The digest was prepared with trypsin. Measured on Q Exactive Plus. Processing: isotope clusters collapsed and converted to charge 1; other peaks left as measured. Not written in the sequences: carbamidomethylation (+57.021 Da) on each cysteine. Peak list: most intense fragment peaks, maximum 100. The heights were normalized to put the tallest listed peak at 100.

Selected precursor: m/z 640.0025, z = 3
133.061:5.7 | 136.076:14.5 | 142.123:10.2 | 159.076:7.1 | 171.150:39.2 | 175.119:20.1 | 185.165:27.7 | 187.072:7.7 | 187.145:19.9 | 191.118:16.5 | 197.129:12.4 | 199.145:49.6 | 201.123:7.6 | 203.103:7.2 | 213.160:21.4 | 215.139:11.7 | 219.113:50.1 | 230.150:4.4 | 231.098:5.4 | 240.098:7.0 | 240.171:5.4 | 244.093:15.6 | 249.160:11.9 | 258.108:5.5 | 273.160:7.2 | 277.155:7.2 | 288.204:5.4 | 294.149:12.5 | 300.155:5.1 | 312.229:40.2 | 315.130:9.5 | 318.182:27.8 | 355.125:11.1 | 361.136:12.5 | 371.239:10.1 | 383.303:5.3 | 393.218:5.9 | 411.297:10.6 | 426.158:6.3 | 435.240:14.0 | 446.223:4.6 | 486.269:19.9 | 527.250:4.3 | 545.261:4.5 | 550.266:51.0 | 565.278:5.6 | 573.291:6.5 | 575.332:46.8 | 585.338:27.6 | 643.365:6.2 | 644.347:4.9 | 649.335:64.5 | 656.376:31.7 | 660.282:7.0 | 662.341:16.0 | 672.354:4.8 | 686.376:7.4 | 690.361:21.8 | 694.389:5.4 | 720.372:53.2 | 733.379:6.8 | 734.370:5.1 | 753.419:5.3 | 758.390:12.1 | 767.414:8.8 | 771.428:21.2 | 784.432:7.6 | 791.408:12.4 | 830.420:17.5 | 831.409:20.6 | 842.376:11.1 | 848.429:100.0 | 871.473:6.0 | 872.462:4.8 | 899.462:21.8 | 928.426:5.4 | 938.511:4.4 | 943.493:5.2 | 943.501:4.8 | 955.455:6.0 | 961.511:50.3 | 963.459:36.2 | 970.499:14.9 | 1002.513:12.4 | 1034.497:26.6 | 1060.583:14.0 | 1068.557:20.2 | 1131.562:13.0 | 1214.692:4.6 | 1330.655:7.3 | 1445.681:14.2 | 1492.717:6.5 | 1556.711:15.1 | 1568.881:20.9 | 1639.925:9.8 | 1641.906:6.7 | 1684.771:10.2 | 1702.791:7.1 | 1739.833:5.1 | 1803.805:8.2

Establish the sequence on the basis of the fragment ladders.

Precursor (3+) at m/z 640.0025: neutral mass 1916.986 Da.

y series | from C-terminus | start H2O + H+ (19.018):
y1 175.119: +156.101 = R
y2 288.204: +113.085 = L/I
y3 435.240: +147.036 = M(+15.99)
y4 550.266: +115.026 = D
y5 649.335: +99.069 = V
y6 720.372: +71.037 = A
y7 848.429: +128.057 = Q
y8 963.459: +115.030 = D
y9 1034.497: +71.038 = A
Interval from the last y ion to the full peptide (MH+): 883.50 = a stretch that the mass alone does not identify

b ions in order from the N-terminus, measured from a proton (1.007):
b2 199.145: +198.138 = tentatively V + V
b3 312.229: +113.084 = L/I
b4 411.297: +99.068 = V
b ion 771.428: +360.131 = a stretch that the mass alone does not identify

Across the two ladders, b 771.428 to the complement of y 1034.497: 113.08 = L/I

The steps fix [198.138 Da]LV[360.131 Da]LADQAVDM(ox)LR, where a mass stands for residues that they leave open. Any L could be I.

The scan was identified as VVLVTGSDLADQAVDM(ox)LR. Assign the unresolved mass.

198.138 Da is VV, whose residues add up to 198.137.
360.131 Da is TGSD, whose residues add up to 360.128.
The whole peptide comes to 1916.988 Da, against 1916.986 measured.

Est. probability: 0.99
Fragment ions:
m/z 171.150: a(2)
m/z 175.119: y(1)
m/z 199.145: b(2)
m/z 288.204: y(2)
m/z 300.155: internal-DLA
m/z 312.229: b(3)
m/z 315.130: internal-ADQ
m/z 361.136: internal-TGSD
m/z 371.239: y(3)-CH4SO
m/z 383.303: a(4)
m/z 411.297: b(4)
m/z 435.240: y(3)
m/z 486.269: y(4)-CH4SO
m/z 550.266: y(4)
m/z 585.338: y(5)-CH4SO
m/z 649.335: y(5)
m/z 656.376: y(6)-CH4SO
m/z 720.372: y(6)
m/z 753.419: b(8)-H2O
m/z 771.428: b(8)
m/z 784.432: y(7)-CH4SO
m/z 830.420: y(7)-H2O
m/z 831.409: y(7)-NH3
m/z 848.429: y(7)
m/z 899.462: y(8)-CH4SO
m/z 963.459: y(8)
m/z 970.499: y(9)-CH4SO
m/z 1034.497: y(9)